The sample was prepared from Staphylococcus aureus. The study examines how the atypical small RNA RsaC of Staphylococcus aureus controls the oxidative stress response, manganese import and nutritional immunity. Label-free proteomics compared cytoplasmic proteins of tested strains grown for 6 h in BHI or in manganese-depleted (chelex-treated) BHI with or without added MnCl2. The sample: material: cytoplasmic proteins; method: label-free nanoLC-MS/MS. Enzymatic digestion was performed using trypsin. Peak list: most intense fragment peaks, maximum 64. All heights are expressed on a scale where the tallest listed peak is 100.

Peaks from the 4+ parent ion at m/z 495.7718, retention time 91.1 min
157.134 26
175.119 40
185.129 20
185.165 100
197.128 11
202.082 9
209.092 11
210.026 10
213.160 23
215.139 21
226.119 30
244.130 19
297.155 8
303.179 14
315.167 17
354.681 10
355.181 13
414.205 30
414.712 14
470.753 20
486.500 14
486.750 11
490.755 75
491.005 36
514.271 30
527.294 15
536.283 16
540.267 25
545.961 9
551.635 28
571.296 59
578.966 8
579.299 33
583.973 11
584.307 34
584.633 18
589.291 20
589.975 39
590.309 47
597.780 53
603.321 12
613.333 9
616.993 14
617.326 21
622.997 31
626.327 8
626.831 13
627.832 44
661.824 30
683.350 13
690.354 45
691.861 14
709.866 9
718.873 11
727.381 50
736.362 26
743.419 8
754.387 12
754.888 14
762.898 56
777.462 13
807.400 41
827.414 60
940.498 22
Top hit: LVDKAAQSNLIHSNKADR, 99%
Molecular formula: C83H142N28O28
Theoretical neutral mass: 1979.0548 Da
Matched intensity: 46%
Bonds covered: 13 of 17
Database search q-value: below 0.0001
Order taken from the database: S8-N9, N14-D17
What each peak is: 175.12 y1+, 185.17 a2+, 202.08 int. SN, 213.16 b2+, 244.13 int. DK, 315.17 int. DKA, 470.75 y8++, 527.29 y9++, 551.64 y15+++, 589.98 y16+++, 590.31 y16+++ isotope, 603.32 y5+, 623.00 y17+++, 627.83 y11++, 683.35 y12-NH3++, 690.35 y6+, 691.86 y12++, 718.87 y13-NH3++, 727.38 y13++, 754.39 y14-NH3++, 754.89 y14-NH3++ isotope, 762.90 y14++, 827.41 y7+, 940.50 y8+